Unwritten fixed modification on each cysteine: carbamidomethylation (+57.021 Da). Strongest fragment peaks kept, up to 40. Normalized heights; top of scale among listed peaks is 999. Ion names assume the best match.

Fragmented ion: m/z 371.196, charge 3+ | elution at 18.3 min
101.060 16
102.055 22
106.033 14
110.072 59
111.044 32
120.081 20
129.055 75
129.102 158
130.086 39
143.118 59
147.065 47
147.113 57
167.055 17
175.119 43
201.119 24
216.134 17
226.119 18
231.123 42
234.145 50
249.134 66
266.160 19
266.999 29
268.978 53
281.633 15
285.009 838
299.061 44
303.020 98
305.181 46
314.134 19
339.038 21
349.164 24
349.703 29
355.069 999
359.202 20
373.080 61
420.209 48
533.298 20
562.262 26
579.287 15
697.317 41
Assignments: 147.113 y1 +K; 234.145 y2 +S; 305.181 y3 +A; 420.209 y4 +D; 533.298 y5 +L; 266.160 b2 +KH; 579.287 b5 +PTD; 129.102 y1-H2O; 130.086 y1-NH3; 216.134 y2-H2O; 249.134 b2-NH3; 562.262 b5-NH3; 281.633 b5-NH3++; 110.072 imm H
Suggested sequence: KHPTDLDASK (90%)
Chemical formula: C47H78N14O17; Matched intensity: 19%; Backbone bonds with an ion: 6 of 9; Peptide ends: one end was not made by the enzyme; Residues the ladder does not order: K1-H2, P3-D5

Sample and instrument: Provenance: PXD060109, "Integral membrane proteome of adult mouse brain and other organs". The sample was taken from Mus musculus. Experimental condition: genotype: wild type; material: heart; extract: integral membrane fraction (carbonate-extracted); time: adult. The sample was digested using trypsin.